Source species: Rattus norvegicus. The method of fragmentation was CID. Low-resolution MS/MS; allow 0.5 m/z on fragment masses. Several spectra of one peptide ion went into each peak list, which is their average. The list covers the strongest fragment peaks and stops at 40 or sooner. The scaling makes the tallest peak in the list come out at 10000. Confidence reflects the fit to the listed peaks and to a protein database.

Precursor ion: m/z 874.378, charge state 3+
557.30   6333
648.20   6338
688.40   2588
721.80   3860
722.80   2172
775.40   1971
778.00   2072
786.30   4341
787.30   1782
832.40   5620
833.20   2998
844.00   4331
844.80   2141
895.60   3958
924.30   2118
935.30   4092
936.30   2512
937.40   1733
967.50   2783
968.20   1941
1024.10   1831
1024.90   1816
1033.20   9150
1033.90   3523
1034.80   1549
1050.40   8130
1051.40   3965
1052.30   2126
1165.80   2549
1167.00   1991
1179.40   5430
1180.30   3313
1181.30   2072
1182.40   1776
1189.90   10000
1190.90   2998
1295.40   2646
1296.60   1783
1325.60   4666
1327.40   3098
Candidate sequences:
1) YKDSAQKDDMIFEDCGSMPSEPK (prob. 0.99)
Mods: none
Molecular formula: C110H169N27O41S3
Calculated mass: 2620.1131 Da
Share of listed intensity explained: 67%
Bonds covered: 10 of 22
Stretches of unproven order: Y1-K2, D3-I11, P19-E21, P22-K23
Peaks accounted for: 557.30 is y5 | 688.40 is y6 | 775.40 is y7 | 832.40 is y8 | 935.30 is y9 | 1050.40 is y10 | 1179.40 is y11 | 1165.80 is y21²⁺ | 1295.40 is b11 | 648.20 is b11²⁺ | 721.80 is b12²⁺ | 844.00 is b14²⁺ | 895.60 is b15²⁺ | 924.30 is b16²⁺ | 967.50 is b17²⁺ | 1033.20 is b18²⁺ | 1189.90 is b21²⁺ | 1024.10 is b18-H2O²⁺ | 786.30 is b13²⁺ or y14²⁺ | 1180.30 is y11 isotope | 1296.60 is b11 isotope